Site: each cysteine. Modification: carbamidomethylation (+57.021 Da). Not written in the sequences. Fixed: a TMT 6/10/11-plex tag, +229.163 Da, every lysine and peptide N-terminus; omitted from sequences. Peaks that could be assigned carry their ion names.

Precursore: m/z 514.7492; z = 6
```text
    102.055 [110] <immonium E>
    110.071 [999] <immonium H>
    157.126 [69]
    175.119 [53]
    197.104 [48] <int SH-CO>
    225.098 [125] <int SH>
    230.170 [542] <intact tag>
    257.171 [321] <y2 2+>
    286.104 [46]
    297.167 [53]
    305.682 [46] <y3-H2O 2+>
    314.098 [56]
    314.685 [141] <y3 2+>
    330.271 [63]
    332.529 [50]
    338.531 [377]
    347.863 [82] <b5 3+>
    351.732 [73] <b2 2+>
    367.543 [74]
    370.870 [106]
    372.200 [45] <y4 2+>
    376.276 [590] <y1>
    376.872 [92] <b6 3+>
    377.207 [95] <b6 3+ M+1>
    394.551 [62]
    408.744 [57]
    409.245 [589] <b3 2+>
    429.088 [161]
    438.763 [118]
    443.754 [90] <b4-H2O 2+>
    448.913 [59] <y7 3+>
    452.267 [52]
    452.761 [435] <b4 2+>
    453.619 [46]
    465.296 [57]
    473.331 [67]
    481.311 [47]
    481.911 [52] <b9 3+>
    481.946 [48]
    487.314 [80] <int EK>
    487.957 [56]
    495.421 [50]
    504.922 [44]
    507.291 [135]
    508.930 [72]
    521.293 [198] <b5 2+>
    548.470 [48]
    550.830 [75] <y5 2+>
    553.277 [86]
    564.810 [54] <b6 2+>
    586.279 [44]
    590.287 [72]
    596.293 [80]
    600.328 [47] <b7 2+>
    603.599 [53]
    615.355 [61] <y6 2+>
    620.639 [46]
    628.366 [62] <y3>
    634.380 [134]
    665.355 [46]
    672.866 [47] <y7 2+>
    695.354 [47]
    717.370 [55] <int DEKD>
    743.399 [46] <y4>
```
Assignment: KDDSHSAEDS[Phospho]EDEKDDHK (highly likely, 95%)
Theoretical neutral mass: 3082.4540 Da | Precursor mass error: -0.8 ppm | Bond coverage: 14 of 17 | Order not fixed by the main ion series: K1-D2, E8-D9, S10-E11

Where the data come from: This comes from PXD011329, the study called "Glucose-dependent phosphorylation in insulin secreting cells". The sample under study is from Rattus norvegicus. Conditions of this sample: strain: INS-1E; material: cell lysate; medium: Krebs-Ringer bicarbonate HEPES buffer; extract: TiO2 phosphopeptide-enriched; multiplexed conditions: high glucose 16.7 mM and low glucose 2.5 mM at 5, 30 and 60 min. Protein digestion was performed with trypsin. The instrument was LTQ Orbitrap Elite.